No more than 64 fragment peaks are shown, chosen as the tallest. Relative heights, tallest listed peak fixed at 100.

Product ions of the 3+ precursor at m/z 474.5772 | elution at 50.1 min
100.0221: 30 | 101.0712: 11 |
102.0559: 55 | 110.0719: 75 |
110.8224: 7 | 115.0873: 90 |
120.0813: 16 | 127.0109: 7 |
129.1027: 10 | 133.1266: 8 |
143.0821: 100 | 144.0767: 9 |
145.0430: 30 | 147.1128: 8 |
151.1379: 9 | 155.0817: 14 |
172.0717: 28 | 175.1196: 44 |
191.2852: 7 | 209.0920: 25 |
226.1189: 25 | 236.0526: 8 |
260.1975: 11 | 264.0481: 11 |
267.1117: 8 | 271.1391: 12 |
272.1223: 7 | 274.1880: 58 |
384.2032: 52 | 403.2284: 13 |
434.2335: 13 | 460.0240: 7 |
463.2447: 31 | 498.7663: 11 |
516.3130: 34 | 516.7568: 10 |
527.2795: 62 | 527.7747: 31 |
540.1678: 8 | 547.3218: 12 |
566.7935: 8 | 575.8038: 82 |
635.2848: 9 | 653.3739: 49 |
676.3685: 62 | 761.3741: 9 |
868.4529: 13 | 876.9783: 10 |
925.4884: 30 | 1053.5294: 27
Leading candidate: AAEPGAGSQHLEVR
ID confidence: 99%
Mods: none
Chemical formula: C59H96N20O21
Calculated monoisotopic mass: 1420.7059 Da
Share of listed intensity explained: 68%
Bonds covered: 11 of 13
Source protein: DNA replication licensing factor MCM6 (MCM6, Q14566)
Protein positions: 6-19
Neutral mass: 1420.710 Da
Residues whose order the peaks leave open: S8-Q9
Matched peaks: Q immonium 101.0712; E immonium 102.0559; H immonium 110.0719; a2 115.0873; b2 143.0821; int(PG) 155.0817; y1 175.1196; int(PGA) 226.1189; b3 272.1223; y2 274.1880; y11^3+ 384.2032; y3 403.2284; y8^2+ 463.2447; y9^2+ 498.7663; y4 516.3130; y10^2+ 527.2795; y11-H2O^2+ 566.7935; y11^2+ 575.8038; y5 653.3739; y7 868.4529; y8 925.4884; y10 1053.5294

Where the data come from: Taxonomy: Homo sapiens. Precursors were fragmented using HCD.